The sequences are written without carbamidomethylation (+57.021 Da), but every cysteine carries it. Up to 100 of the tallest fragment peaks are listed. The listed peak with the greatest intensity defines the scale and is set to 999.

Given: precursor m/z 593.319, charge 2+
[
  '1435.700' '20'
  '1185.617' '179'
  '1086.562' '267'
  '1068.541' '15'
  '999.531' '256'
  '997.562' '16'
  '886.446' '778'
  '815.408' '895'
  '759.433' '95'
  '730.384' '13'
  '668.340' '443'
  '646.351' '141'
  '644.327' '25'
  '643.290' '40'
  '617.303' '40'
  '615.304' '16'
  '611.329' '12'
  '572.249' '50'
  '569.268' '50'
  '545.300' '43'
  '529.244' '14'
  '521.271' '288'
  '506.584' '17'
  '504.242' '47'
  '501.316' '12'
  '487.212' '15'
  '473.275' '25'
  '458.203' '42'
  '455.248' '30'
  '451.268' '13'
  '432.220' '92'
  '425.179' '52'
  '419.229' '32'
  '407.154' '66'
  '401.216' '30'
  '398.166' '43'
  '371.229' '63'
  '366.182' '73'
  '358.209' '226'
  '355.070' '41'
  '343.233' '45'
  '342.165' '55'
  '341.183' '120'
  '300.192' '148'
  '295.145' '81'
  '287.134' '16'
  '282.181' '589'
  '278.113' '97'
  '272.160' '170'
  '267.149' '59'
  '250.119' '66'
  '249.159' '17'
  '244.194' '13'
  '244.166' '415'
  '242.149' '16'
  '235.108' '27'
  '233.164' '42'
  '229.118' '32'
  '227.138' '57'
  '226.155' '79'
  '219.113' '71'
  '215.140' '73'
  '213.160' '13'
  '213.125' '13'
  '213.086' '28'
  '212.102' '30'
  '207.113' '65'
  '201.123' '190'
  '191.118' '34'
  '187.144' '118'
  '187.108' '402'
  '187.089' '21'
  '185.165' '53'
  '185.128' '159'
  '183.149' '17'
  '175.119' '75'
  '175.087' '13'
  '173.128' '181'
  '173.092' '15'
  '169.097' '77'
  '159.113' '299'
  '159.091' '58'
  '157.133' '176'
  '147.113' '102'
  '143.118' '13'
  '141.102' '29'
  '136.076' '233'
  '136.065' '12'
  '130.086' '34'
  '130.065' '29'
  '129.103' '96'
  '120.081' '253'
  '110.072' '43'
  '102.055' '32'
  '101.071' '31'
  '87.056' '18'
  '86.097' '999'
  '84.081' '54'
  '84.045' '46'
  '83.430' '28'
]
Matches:
  VSLAFFYNPK (99%)
Formula: C59H84N12O14 | Intensity explained: 80% | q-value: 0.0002 | Neutral mass: 1184.623 Da
Ion assignments: Imm-K-NH3 84.08; Imm-L/I 86.10; Imm-N 87.06; Imm-F 120.08; y1-H2O 129.10; y1-NH3 130.09; Imm-Y 136.08; y1 147.11; int. LA-CO 157.13; a2 159.11; b2-H2O 169.10; int. SL-CO 173.13; int. LA 185.13; b2 187.11; int. AF-CO 191.12; int. SL 201.12; int. NP 212.10; int. AF 219.11; y2-H2O 226.16; y2-NH3 227.14; y2 244.17; int. YN-CO 250.12; int. FF-CO 267.15; int. SLA 272.16; int. YN 278.11; b3-H2O 282.18; int. FF 295.15; b3 300.19; y3-NH3 341.18; a4 343.23; y3 358.21; int. AFF 366.18; b4 371.23; int. SLAF 419.23; int. FYN 425.18; y4-NH3 504.24; y4 521.27; int. AFFY 529.24; int. FFYN 572.25; y5 668.34; y6 815.41; y7 886.45; y8 999.53; y9 1086.56

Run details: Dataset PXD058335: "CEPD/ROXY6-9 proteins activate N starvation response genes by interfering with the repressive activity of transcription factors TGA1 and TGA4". Sample organism: Arabidopsis thaliana. Recorded for this sample: strain: Col-0; material: root; treatment: biotin 150 µM, 1 h; extract: streptavidin pull-down of biotinylated proteins. The protease used was trypsin. Analysis was carried out on Q Exactive HF. These are deconvoluted peaks, so an ion of higher charge, the precursor included, can appear at its 1+ m/z.